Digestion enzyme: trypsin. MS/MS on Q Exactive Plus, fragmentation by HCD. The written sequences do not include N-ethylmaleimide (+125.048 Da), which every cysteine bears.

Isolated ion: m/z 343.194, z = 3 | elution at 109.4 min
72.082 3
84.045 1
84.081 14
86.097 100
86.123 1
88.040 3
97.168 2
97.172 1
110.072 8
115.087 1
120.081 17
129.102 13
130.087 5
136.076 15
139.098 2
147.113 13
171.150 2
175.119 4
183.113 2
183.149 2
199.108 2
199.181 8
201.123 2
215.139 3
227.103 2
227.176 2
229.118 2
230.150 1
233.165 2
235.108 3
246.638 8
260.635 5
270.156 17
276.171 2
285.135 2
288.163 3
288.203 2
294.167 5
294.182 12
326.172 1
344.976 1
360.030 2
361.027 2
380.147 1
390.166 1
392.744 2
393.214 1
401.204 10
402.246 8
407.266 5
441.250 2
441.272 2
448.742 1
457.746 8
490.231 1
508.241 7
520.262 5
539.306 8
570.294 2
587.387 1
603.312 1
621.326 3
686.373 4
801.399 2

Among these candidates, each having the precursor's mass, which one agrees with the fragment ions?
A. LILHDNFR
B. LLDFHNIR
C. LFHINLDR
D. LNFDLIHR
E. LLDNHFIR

Choice B (LLDFHNIR). b and y ions that find a matching peak: 5 for A, 10 for B, 2 for C, 4 for D and 7 for E.

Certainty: very high
Interpreted peaks: 175.119 y1, 288.203 y2, 402.246 y3, 539.306 y4, 270.156 y4 2+, 686.373 y5, 801.399 y6, 401.204 y6 2+, 457.746 y7 2+, 227.176 b2, 448.742 y7-H2O 2+, 199.181 a2, 201.123 internal-LD-CO, 229.118 internal-LD, 285.135 internal-FH, 86.097 imm L/I, 88.040 imm D, 110.072 imm H, 120.081 imm F